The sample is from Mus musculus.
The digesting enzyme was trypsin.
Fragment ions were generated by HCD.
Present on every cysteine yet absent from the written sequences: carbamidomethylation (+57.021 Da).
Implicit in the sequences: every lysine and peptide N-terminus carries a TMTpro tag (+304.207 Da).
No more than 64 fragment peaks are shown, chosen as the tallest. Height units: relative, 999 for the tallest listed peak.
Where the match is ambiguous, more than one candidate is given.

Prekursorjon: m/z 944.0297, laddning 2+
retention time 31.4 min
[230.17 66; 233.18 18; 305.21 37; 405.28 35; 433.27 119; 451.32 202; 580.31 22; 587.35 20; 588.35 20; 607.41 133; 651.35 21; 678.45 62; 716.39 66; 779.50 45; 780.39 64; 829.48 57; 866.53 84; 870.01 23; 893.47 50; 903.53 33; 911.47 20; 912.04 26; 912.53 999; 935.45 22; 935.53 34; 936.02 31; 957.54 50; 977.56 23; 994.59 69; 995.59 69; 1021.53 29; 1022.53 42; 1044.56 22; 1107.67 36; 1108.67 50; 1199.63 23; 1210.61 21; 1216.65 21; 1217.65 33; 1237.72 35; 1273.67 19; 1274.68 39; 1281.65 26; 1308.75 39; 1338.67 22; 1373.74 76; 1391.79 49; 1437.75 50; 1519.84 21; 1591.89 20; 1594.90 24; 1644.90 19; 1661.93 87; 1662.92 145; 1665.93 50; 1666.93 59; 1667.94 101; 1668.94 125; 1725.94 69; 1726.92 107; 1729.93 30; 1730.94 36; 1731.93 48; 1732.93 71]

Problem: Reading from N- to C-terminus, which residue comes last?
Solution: The residue is lysine (K).

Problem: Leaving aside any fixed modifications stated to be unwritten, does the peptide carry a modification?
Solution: Yes, the peptide carries oxidation on M2.

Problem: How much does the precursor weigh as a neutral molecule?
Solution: The value is 1886.045 Da, the product of (m/z − 1.00728) and 2.

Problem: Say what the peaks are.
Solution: cleaved tag at 305.21 | a1 at 405.28 | b1 at 433.27 | y1 at 451.32 | b2 at 580.31 | b3-CH4SO at 587.35 | y3 at 607.41 | b3 at 651.35 | y4 at 678.45 | b4-CH4SO at 716.39 | y5 at 779.50 | b4 at 780.39 | b5-CH4SO at 829.48 | y6 at 866.53 | b5 at 893.47 | precursor-CH4SO^2+ at 912.04 | b6-CH4SO at 957.54 | y7-NH3 at 977.56 | y7 at 994.59 | y7 isotope at 995.59 | b6 at 1021.53 | b7-CH4SO at 1044.56 | y8 at 1107.67 | b9-CH4SO at 1216.65 | b10-CH4SO at 1273.67

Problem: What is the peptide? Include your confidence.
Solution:
1. QM[+15.9949]AEIQSTAGVK - secure, 99%